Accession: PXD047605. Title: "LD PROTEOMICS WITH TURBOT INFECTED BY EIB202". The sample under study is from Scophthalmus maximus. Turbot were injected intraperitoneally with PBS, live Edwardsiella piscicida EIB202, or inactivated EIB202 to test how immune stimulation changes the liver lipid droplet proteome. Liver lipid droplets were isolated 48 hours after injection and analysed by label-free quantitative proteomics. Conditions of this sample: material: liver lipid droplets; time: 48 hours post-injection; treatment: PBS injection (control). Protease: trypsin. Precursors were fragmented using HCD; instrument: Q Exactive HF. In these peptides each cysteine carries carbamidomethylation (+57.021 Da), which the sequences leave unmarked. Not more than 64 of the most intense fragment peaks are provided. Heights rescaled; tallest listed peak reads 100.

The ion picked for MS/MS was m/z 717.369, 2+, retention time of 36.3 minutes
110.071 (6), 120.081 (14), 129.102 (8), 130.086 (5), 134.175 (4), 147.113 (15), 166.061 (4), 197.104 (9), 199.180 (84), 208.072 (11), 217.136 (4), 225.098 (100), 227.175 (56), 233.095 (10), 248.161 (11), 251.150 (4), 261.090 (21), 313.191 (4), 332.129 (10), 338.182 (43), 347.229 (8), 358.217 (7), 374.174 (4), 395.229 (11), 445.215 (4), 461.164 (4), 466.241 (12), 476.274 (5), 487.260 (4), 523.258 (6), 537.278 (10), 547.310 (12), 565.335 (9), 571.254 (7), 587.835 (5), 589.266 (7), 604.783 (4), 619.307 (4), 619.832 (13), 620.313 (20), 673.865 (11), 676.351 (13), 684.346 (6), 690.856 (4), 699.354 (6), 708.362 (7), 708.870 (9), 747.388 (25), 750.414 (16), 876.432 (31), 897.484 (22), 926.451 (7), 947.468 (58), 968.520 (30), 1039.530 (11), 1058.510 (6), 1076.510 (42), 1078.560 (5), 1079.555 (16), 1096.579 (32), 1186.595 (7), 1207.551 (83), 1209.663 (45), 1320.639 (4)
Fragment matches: y1 +K at 147.113 | y3 +SI at 347.229 | y4 +E at 476.274 | y5 +A at 547.310 | y6 +E at 676.351 | y7 +A at 747.388 | y8 +E at 876.432 | y9 +A at 947.468 | y10 +E at 1076.510 | y11 +M at 1207.551 | y12 +I at 1320.639 | b2 +LI at 227.175 | b3 +M at 358.217 | b4 +E at 487.260 | y1-H2O at 129.102 | y1-NH3 at 130.086 | y10-H2O at 1058.510 | a2 at 199.180 | prec-H2O++ at 708.362 | int ME-CO at 233.095 | int ME at 261.090 | int MEA at 332.129 | int IME at 374.174 | int IMEA at 445.215 | prec-H2O++ iso1 at 708.870
Top hit: LIMEAEAEAESIK (prob. 0.90)
PTMs: none | Formula: C61H104N14O23S | Monoisotopic mass: 1432.7119 Da | Cleavages seen: 11 of 12 | Species: Scophthalmus maximus | Precursor neutral mass: 1432.723 Da | Residues whose order the peaks leave open: S11-I12